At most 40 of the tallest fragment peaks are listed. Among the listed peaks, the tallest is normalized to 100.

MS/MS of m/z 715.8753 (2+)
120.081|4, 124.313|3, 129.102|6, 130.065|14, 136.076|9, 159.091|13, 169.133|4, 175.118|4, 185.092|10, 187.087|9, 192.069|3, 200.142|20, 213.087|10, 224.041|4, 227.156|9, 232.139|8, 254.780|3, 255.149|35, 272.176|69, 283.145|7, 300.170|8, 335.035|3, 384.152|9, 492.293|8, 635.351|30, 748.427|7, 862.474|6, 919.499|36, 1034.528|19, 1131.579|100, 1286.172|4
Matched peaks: immonium F (120.081), immonium W (159.091), y1+ (175.118), internal-PD-CO (185.092), internal-PD (213.087), y2+ (232.139), a2+ (272.176), b2+ (300.170), internal-PDGN (384.152), y4+ (492.293), y5+ (635.351), y6+ (748.427), y7+ (862.474), y8+ (919.499), y9+ (1034.528), y10+ (1131.579)
Possible identities:
1. WLPDGNIE[Methyl]FLGR 75%
2. WLPDGNIE[Methyl]FIGR 15%
Measured neutral mass: 1429.736 Da

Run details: Sample species: Bacillus subtilis subsp. subtilis str. 168. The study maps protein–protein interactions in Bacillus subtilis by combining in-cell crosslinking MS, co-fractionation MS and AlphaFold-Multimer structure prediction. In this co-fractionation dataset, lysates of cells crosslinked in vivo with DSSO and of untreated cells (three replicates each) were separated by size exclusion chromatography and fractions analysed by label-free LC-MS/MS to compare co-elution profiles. Recorded for this sample: strain: 168. The sample was digested using trypsin. The data come from Q Exactive.